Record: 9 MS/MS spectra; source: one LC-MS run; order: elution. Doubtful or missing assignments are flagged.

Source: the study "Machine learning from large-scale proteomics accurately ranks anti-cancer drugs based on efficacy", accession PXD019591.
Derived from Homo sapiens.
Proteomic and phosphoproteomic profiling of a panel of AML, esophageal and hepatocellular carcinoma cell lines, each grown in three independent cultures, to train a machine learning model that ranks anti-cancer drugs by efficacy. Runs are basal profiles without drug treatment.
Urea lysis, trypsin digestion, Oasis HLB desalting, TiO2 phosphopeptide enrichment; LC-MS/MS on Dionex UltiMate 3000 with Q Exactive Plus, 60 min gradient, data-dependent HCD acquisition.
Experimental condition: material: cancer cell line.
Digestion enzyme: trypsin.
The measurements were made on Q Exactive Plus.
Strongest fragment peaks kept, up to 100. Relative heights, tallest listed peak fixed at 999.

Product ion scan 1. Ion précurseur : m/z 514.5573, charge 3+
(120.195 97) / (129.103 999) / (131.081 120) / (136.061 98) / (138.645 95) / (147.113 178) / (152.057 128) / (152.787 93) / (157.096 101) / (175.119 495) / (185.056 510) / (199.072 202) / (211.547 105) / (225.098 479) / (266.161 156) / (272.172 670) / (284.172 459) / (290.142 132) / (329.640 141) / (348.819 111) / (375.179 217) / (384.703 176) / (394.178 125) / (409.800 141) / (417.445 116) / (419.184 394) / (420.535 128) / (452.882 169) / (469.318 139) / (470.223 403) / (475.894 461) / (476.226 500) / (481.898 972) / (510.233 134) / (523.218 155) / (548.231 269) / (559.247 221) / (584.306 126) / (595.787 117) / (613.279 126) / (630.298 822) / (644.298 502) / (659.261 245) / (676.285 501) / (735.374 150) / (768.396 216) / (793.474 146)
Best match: SPS(+79.97)RTEKQEEDR 0.80 or S(+79.97)PSRTEKQEEDR 0.10 or SPSRT(+79.97)EKQEEDR 0.05
What each peak is, taking the likeliest candidate: 157.096 is a(2), 175.119 is y(1), 290.142 is y(2), 329.640 is y(5)-H2O++, 384.703 is b(7)-H3PO4++, 394.178 is y(6)-NH3++, 419.184 is y(3), 481.898 is parent-H3PO4+++, 548.231 is y(4), 595.787 is y(9)++, 630.298 is y(10)-H3PO4++, 659.261 is y(5)-NH3, 676.285 is y(5), 768.396 is b(7)-H3PO4

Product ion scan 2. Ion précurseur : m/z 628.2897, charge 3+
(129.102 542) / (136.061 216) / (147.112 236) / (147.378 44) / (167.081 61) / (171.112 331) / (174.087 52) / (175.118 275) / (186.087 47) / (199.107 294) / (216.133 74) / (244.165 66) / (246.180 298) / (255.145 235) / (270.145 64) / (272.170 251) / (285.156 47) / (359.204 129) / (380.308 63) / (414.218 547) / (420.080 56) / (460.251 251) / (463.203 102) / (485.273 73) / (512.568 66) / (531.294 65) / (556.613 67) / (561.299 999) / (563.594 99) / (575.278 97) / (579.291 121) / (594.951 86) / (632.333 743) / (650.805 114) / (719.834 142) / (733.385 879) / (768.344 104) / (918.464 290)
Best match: TPASKS(+79.97)PSEGQTATTSPR 0.80 or TPASKSPS(+79.97)EGQTATTSPR 0.15
What each peak is, taking the likeliest candidate: 171.112 is a(2), 175.118 is y(1), 186.087 is internal GQ, 199.107 is b(2), 216.133 is internal SK, 255.145 is y(2)-NH3, 270.145 is b(3), 272.170 is y(2), 359.204 is y(3), 460.251 is y(4), 485.273 is b(5), 561.299 is y(5), 632.333 is y(6), 650.805 is y(13)-H3PO4++, 733.385 is y(7), 918.464 is y(9)

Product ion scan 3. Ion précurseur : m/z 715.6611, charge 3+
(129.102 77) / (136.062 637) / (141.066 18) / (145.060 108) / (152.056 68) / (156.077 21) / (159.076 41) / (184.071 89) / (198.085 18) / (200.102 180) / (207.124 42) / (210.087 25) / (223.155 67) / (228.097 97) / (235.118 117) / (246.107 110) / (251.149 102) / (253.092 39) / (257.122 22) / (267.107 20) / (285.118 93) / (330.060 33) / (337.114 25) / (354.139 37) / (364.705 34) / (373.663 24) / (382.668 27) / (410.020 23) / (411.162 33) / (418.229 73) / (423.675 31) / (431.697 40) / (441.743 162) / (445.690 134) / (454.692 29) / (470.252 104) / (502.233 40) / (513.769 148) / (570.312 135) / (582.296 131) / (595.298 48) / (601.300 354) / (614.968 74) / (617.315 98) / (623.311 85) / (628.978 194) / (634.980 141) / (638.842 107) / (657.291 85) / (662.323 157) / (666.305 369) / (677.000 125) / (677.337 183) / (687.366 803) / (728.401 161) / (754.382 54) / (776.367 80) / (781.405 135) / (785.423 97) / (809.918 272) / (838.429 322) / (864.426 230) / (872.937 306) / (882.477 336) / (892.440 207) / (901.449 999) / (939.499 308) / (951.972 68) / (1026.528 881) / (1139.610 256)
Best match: SGTGS(+79.97)GGSTPHISGPGPGRPSSK 0.99
Precursor error: -1.5 ppm | Cleavages seen: 14 of 22 | Order not shown by the fragments: S1-G2, G4-S5, S8-T9, P17-R19, P20-K23
What each peak is: 129.102 is y(1)-H2O, 141.066 is internal GT-H2O, 145.060 is b(2), 159.076 is internal GT, 207.124 is internal PH-CO, 223.155 is internal HI-CO, 228.097 is b(3)-H2O, 235.118 is internal PH, 246.107 is b(3), 251.149 is internal HI, 285.118 is b(4)-H2O, 364.705 is y(7)++, 418.229 is y(4), 441.743 is y(9)++, 454.692 is b(11)-H3PO4++, 470.252 is y(10)++, 513.769 is y(11)++, 570.312 is y(12)++, 582.296 is internal PGRPSS, 638.842 is y(13)++, 687.366 is y(14)++, 728.401 is y(7), 781.405 is y(16)++, 785.423 is y(8), 809.918 is y(17)++, 838.429 is y(18)++, 872.937 is y(19)-H3PO4++, 882.477 is y(9), 901.449 is y(20)-H3PO4++, 939.499 is y(10), 951.972 is y(21)-H3PO4++, 1026.528 is y(11), 1139.610 is y(12)

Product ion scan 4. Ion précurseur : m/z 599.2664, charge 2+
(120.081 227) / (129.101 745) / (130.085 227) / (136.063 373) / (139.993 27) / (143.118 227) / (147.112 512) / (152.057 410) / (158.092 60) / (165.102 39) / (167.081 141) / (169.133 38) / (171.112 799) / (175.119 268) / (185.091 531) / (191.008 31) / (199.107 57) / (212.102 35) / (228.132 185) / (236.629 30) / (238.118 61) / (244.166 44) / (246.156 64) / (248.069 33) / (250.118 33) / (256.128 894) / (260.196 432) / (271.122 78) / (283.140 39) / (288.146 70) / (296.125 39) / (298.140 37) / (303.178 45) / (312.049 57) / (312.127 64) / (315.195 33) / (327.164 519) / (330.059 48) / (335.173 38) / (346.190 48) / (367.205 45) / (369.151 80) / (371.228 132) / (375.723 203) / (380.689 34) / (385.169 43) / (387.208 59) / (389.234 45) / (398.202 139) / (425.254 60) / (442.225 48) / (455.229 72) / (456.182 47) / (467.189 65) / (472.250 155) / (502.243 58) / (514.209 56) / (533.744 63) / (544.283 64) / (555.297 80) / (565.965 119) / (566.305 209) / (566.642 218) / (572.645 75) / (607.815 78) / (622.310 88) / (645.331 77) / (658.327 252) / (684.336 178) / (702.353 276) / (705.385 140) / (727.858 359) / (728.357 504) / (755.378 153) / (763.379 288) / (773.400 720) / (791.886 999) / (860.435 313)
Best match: (+42.01)-AAAAAGT(+79.97)ATSQR 0.35 or (+42.01)-AAAAAGTAT(+79.97)SQR 0.35 or (+42.01)-AAAAAGTATS(+79.97)QR 0.30
What each peak is, taking the likeliest candidate: 158.092 is y(1)-NH3, 167.081 is b(2)-H2O, 175.119 is y(1), 185.091 is b(2), 228.132 is a(3), 238.118 is b(3)-H2O, 256.128 is b(3), 303.178 is y(2), 327.164 is b(4), 398.202 is b(5), 544.283 is y(5)-H2O, 645.331 is y(6)-H3PO4, 702.353 is y(7)-H3PO4

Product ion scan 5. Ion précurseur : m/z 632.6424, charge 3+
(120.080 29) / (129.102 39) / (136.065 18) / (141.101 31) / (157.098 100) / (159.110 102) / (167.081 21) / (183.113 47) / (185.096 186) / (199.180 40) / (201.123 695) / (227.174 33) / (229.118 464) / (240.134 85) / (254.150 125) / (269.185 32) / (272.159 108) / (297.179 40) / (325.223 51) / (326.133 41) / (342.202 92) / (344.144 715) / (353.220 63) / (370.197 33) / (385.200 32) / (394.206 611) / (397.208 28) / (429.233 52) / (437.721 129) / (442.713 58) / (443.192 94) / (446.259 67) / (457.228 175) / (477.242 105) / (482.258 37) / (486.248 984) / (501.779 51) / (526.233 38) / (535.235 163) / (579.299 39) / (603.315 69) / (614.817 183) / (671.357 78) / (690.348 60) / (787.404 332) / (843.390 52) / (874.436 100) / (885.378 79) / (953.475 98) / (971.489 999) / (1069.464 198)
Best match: DLDLLASVPSPSSSGS(+79.97)RK 0.30 or DLDLLASVPSPSS(+79.97)SGSRK 0.25 or DLDLLASVPSPSSS(+79.97)GSRK 0.25 or DLDLLASVPSPS(+79.97)SSGSRK 0.10
What each peak is, taking the likeliest candidate: 129.102 is y(1)-H2O, 199.180 is internal LL-CO, 201.123 is a(2), 227.174 is internal LL, 229.118 is b(2), 254.150 is internal LAS-H2O, 272.159 is internal LAS, 326.133 is b(3)-H2O, 342.202 is internal LDL, 344.144 is b(3), 394.206 is y(8)-H3PO4++, 429.233 is a(4), 437.721 is y(9)-H3PO4++, 443.192 is y(8)++, 457.228 is b(4), 486.248 is y(10)-H3PO4++, 526.233 is y(10)-H2O++, 535.235 is y(10)++, 579.299 is y(12)-H3PO4++, 603.315 is y(6)-H3PO4, 614.817 is y(13)-H3PO4++, 671.357 is y(14)-H3PO4++, 690.348 is y(7)-H3PO4, 787.404 is y(8)-H3PO4, 874.436 is y(9)-H3PO4, 885.378 is y(8), 971.489 is y(10)-H3PO4, 1069.464 is y(10)

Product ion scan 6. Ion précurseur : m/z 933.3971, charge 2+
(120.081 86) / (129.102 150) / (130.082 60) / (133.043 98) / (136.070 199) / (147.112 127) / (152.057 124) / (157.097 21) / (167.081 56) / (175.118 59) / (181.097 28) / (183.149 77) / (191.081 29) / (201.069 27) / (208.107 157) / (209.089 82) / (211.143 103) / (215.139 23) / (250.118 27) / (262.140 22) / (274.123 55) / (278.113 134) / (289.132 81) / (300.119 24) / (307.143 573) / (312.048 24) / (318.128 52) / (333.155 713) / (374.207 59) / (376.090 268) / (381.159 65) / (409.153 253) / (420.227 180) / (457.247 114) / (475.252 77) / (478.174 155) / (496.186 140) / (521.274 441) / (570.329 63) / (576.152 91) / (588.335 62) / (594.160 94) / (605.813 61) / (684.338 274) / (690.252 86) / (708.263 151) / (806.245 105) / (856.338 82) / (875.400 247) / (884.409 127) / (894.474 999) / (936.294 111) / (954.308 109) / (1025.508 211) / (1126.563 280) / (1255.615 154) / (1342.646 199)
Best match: QPS(+79.97)MSETMPLYTLC(+57.02)K 0.98
Precursor error: -0.7 ppm | Cleavages seen: 10 of 14 | Order not shown by the fragments: Q1-M4, P9-L10
What each peak is: 129.102 is y(1)-H2O, 133.043 is imm(C(cam)), 147.112 is y(1), 183.149 is internal PL-CO, 208.107 is b(2)-H2O, 209.089 is b(2)-NH3, 211.143 is internal PL, 215.139 is internal TL, 274.123 is internal LC(+57.02), 289.132 is y(2)-H2O, 300.119 is internal SET-H2O, 307.143 is y(2), 318.128 is internal SET, 374.207 is internal PLY, 376.090 is b(3)-NH3, 420.227 is y(3), 475.252 is internal PLYT, 521.274 is y(4), 588.335 is internal PLYTL, 594.160 is b(5)-NH3, 684.338 is y(5), 884.409 is parent-H3PO4++, 894.474 is y(7), 954.308 is b(8)-H2O, 1025.508 is y(8), 1126.563 is y(9), 1255.615 is y(10), 1342.646 is y(11)

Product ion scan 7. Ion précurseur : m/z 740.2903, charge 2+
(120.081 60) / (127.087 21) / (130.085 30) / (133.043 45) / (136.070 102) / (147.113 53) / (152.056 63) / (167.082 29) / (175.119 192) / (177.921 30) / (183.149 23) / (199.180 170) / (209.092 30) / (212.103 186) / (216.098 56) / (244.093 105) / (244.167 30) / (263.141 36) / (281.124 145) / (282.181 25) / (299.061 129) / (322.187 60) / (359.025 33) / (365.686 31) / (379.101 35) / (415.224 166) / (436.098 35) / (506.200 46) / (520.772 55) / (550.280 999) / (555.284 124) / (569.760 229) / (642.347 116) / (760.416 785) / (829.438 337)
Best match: SSS(+79.97)PNS(+79.97)PLPMFR 0.55 or SS(+79.97)SPNS(+79.97)PLPMFR 0.25 or S(+79.97)SSPNS(+79.97)PLPMFR 0.15
What each peak is, taking the likeliest candidate: 120.081 is imm(F), 175.119 is y(1), 212.103 is internal PN, 244.093 is b(3)-H3PO4, 322.187 is y(2), 379.101 is internal S(+79.97)PN, 415.224 is y(7)-H3PO4++, 520.772 is y(9)-H3PO4++, 550.280 is y(4), 569.760 is y(9)++, 760.416 is y(6), 829.438 is y(7)-H3PO4

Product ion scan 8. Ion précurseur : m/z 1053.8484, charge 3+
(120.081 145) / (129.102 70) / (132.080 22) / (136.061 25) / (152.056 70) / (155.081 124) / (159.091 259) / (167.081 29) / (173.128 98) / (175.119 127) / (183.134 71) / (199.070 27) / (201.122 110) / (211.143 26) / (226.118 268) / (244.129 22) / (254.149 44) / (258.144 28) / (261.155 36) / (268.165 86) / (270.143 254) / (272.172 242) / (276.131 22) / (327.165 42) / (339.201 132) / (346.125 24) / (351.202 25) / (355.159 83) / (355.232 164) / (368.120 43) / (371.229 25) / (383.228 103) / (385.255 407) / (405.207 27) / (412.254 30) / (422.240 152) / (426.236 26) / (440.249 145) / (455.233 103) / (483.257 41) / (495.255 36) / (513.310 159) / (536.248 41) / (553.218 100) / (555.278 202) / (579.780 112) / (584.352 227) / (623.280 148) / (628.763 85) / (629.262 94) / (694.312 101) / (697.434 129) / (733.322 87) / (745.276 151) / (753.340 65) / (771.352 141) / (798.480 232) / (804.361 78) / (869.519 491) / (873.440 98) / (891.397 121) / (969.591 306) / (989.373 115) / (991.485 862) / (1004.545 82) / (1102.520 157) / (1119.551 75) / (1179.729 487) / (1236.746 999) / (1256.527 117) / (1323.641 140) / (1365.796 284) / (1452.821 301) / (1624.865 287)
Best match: ISAVFS(+79.97)VSGSPLAPQLTTGFQPSLASSGMNK 0.30 or ISAVFSVSGS(+79.97)PLAPQLTTGFQPSLASSGMNK 0.30 or ISAVFSVS(+79.97)GSPLAPQLTTGFQPSLASSGMNK 0.15 or ISAVFSVSGSPLAPQLT(+79.97)TGFQPSLASSGMNK 0.10
What each peak is, taking the likeliest candidate: 120.081 is imm(F), 129.102 is y(1)-H2O, 173.128 is a(2), 201.122 is b(2), 244.129 is y(2)-NH3, 254.149 is b(3)-H2O, 261.155 is y(2), 371.229 is b(4), 536.248 is y(5), 623.280 is y(6), 694.312 is y(7), 991.485 is y(10), 1102.520 is y(11)-NH3, 1119.551 is y(11), 1323.641 is y(13)

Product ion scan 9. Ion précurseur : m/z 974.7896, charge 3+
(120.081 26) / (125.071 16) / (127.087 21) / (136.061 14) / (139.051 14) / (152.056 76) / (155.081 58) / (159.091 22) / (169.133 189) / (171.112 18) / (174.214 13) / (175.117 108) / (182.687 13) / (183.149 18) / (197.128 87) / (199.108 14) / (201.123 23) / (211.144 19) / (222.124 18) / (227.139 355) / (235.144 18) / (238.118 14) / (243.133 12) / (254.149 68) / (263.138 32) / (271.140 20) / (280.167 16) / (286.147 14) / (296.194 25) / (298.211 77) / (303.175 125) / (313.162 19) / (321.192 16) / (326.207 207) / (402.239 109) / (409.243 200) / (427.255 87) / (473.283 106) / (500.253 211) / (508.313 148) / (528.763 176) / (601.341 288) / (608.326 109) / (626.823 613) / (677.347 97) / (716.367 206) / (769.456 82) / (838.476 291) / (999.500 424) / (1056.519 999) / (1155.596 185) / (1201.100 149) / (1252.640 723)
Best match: (+42.01)-ALVTVSRS(+79.97)PPGS(+79.97)GASTPVGPWDQAVQR 0.55 or (+42.01)-ALVTVSRS(+79.97)PPGSGAS(+79.97)TPVGPWDQAVQR 0.30 or (+42.01)-ALVTVSRS(+79.97)PPGSGAST(+79.97)PVGPWDQAVQR 0.10
What each peak is, taking the likeliest candidate: 127.087 is internal PG-CO, 155.081 is internal PG, 159.091 is imm(W), 169.133 is internal PV-CO, 171.112 is internal AV, 175.117 is y(1), 197.128 is internal PV, 199.108 is internal TP, 201.123 is internal VT, 227.139 is b(2), 254.149 is internal PVG, 286.147 is y(2)-NH3, 298.211 is a(3), 303.175 is y(2), 326.207 is b(3), 409.243 is b(4)-H2O, 427.255 is b(4), 473.283 is y(4), 500.253 is y(8)++, 508.313 is b(5)-H2O, 528.763 is y(9)++, 601.341 is y(5), 626.823 is y(11)++, 677.347 is y(12)++, 716.367 is y(6), 769.456 is b(7), 838.476 is b(8)-H3PO4, 999.500 is y(8), 1056.519 is y(9), 1155.596 is y(10), 1252.640 is y(11)